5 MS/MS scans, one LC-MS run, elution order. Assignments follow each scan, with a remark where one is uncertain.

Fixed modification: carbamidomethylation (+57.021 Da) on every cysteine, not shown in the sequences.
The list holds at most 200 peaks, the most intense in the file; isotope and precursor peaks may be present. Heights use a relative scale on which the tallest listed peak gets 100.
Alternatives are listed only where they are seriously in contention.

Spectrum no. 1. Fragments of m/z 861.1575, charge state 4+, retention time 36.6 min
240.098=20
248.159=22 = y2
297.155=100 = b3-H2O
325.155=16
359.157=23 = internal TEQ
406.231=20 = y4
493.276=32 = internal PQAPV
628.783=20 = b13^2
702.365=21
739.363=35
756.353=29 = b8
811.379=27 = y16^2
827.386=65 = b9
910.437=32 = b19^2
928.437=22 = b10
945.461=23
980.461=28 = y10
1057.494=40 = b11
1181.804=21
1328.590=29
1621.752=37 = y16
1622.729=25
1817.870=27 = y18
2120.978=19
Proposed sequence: KGEGTPDAATEQAAPQAPVPSEEKAGSAETESATK selected as M+1
Match confidence: tentative
Lower-ranked matches: KGEGTPDAATEQ(deam)AAPQAPVPSEEKAGSAETESATK (speculative); KGEGTPDAATEQAAPQ(deam)APVPSEEKAGSAETESATK (speculative)
The extra dalton could be deamidation or an isotope peak.

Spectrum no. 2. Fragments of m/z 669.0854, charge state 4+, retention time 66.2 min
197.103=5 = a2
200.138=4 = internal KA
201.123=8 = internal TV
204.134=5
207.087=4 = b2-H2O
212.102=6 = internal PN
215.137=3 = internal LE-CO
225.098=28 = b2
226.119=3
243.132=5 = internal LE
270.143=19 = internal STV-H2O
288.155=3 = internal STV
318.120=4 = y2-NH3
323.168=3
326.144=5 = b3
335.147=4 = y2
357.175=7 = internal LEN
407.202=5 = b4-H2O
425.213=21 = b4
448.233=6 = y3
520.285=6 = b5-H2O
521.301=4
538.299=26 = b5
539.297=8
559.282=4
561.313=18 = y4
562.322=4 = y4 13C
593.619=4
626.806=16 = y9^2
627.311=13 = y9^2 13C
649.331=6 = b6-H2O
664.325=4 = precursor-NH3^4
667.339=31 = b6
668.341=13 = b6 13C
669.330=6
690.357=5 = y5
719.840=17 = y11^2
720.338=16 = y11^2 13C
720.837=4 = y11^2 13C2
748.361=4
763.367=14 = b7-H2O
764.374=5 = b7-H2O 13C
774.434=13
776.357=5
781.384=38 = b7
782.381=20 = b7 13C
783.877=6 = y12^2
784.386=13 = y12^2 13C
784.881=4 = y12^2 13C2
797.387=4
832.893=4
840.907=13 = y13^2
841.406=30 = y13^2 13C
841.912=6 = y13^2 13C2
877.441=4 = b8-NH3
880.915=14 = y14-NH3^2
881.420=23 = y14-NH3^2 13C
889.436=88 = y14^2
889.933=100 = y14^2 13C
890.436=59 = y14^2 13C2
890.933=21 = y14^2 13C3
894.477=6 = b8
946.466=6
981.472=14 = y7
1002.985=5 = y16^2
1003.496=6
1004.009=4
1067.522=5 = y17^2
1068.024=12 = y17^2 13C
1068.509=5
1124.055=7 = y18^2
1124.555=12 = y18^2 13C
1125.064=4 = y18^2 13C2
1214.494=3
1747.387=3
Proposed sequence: HSTVLENLPNKADRDQYELLCR selected as M+2
Match confidence: firm

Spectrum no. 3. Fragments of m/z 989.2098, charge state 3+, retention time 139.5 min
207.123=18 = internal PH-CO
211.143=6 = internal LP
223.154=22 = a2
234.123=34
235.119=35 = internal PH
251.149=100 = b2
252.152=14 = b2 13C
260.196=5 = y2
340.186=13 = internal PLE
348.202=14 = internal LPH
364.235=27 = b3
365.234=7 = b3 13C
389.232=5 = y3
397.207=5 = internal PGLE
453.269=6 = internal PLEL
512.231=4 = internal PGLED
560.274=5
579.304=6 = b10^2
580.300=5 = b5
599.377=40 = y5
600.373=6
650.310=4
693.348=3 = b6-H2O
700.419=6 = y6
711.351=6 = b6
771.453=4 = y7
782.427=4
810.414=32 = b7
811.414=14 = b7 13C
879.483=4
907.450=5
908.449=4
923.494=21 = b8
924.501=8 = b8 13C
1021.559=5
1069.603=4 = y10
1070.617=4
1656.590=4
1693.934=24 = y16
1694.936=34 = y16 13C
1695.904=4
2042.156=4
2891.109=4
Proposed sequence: LHITDMVLPHLPGLEDLGIQATPLELK selected as M+2
Match confidence: fair
Lower-ranked matches: LHITDMVLPHLPGLEDLGIQ(deam)ATPLELK selected as M+1 (speculative)
The extra dalton could be deamidation or an isotope peak.

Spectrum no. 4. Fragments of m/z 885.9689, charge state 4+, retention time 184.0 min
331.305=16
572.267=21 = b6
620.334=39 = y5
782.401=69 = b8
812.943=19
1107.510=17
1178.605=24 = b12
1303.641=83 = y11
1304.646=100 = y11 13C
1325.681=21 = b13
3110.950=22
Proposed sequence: AKGGEEPLPEGLFWLLVTGQIPTEEQVSWLSK selected as M+2
Match confidence: tentative

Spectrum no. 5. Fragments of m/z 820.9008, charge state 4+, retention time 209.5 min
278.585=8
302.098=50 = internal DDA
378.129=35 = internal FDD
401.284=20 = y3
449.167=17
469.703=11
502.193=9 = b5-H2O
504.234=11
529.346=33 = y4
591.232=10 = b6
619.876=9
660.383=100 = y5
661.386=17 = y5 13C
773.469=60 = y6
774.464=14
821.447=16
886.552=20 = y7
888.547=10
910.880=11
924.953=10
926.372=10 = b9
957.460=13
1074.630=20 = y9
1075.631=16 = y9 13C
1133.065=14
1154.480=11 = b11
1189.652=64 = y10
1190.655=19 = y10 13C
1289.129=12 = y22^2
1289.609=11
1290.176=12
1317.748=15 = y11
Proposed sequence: AAFDDAIAELDTLSEESYKDSTLIMQLLR with a sodium ion in place of a proton (+21.982 Da); the site is not settled
Match confidence: tentative

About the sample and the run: The sample comes from Felis catus. Resource study building a PeptideAtlas of the domestic cat proteome from immortalized feline cell lines, several tissues and serum using DDA proteomics. Tissues come from a single healthy cat, acquired as technical replicate runs; the aim is identification coverage, not comparison between groups. Sample details: material: brain tissue; health: healthy. The sample was digested using trypsin. Recorded with HCD fragmentation (instrument: Q Exactive HF).